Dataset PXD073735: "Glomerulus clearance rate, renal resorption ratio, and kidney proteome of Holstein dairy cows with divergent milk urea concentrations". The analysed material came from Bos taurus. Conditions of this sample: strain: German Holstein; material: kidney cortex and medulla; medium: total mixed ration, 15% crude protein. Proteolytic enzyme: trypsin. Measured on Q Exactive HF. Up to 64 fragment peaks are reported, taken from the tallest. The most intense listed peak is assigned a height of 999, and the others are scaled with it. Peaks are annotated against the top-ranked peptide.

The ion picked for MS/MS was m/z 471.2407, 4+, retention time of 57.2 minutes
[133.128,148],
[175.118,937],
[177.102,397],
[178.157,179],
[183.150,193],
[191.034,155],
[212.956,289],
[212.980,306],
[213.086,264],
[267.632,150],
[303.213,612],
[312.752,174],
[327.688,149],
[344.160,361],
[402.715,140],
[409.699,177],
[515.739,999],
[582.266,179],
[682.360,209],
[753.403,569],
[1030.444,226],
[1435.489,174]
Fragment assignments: 175.118 (y1) | 303.213 (y2) | 582.266 (y5) | 409.699 (y7++) | 515.739 (y9++) | 344.160 (y9+++) | 682.360 (b7) | 753.403 (b8) | 177.102 (a2) | 213.086 (internal PD)
Leading candidate: GFGHIGIAVPDVHGAC(+47.98)KR
Est. probability: 0.40
Next best: none
Measured neutral mass: 1880.934 Da